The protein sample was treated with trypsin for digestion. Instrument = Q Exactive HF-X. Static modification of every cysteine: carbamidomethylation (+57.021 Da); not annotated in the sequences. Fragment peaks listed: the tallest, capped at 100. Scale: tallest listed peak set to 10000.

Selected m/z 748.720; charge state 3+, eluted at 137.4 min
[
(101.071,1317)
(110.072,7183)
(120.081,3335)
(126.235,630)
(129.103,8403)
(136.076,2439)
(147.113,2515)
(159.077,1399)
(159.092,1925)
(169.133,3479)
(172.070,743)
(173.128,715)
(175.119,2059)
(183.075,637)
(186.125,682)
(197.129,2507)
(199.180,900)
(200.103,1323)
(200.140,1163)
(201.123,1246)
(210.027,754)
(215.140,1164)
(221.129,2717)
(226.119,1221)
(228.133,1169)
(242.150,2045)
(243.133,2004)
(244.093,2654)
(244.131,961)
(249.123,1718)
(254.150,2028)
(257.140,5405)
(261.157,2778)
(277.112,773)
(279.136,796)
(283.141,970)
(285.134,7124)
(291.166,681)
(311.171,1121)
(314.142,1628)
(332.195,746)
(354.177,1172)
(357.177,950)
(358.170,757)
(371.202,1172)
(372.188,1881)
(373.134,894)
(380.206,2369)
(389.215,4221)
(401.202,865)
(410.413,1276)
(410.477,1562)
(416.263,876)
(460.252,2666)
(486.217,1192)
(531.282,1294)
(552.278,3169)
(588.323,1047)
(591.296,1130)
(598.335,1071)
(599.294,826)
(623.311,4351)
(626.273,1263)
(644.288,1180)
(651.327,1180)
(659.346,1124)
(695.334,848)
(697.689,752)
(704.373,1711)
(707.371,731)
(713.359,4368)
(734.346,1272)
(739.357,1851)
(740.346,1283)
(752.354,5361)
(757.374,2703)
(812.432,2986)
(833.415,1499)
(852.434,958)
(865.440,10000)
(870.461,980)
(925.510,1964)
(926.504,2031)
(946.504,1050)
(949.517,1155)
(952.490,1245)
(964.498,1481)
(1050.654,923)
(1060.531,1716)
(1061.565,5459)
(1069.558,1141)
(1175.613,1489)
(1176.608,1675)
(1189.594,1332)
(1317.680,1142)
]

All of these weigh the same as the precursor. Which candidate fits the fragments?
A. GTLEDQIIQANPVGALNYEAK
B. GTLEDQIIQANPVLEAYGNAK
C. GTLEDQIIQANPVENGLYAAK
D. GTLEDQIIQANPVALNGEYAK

Option: B; peptide: GTLEDQIIQANPVLEAYGNAK. Matching b and y ions: 12 for A, 17 for B, 12 for C and 12 for D.

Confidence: very high, 99%
Fragment ions: immonium Q (101.071) | y1-H2O (129.103) | immonium Y (136.076) | y1 (147.113) | b2 (159.077) | y2-H2O (200.140) | y2-NH3 (201.123) | b3-H2O (254.150) | internal-ANP (283.141) | internal-NPV (311.171) | y3 (332.195) | internal-DQI (357.177) | y4-H2O (371.202) | y4-NH3 (372.188) | internal-EDQ (373.134) | y4 (389.215) | b4 (401.202) | internal-LEDQ (486.217) | y10 2+ (531.282) | y5 (552.278) | y6 (623.311) | b6-H2O (626.273) | b6 (644.288) | y7-H2O (734.346) | b7-H2O (739.357) | b7-NH3 (740.346) | y7 (752.354) | b7 (757.374) | b8-H2O (852.434) | y8 (865.440) | b8 (870.461) | y9-H2O (946.504) | y9 (964.498) | y10 (1061.565) | b10 (1069.558) | y11 (1175.613) | y11 13C (1176.608)